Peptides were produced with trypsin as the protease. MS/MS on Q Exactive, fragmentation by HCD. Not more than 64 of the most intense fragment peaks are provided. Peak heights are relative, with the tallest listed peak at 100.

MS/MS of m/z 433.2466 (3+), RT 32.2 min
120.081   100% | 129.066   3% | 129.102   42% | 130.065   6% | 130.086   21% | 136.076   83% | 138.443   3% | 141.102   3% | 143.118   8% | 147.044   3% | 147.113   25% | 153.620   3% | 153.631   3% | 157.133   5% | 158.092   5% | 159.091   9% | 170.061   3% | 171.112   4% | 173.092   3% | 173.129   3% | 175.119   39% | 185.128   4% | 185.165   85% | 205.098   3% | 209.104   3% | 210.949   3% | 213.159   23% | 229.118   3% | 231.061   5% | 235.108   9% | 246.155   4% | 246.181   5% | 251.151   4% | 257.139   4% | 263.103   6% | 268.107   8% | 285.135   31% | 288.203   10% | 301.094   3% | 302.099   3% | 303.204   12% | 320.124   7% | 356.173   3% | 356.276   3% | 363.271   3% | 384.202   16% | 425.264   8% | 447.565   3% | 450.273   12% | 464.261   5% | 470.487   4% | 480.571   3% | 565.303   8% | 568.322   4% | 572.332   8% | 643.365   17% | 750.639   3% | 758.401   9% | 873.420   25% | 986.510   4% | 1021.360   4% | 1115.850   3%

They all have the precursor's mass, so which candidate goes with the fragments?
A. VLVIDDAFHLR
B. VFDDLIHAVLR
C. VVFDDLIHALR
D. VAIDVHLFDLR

(A)
Count the b and y ions that match: 9 for A, 2 for B, 2 for C and 3 for D.

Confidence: secure, 99%
Peak identities:
120.08  imm(F)
158.09  y1-NH3
175.12  y1
185.17  a2
213.16  b2
229.12  int(ID)
231.06  int(DD)
251.15  int(HL)
257.14  int(FH-CO)
285.14  int(FH)
288.20  y2
302.10  int(DDA)
356.17  int(AFH)
425.26  y3
572.33  y4
643.37  y5
758.40  y6
873.42  y7
986.51  y8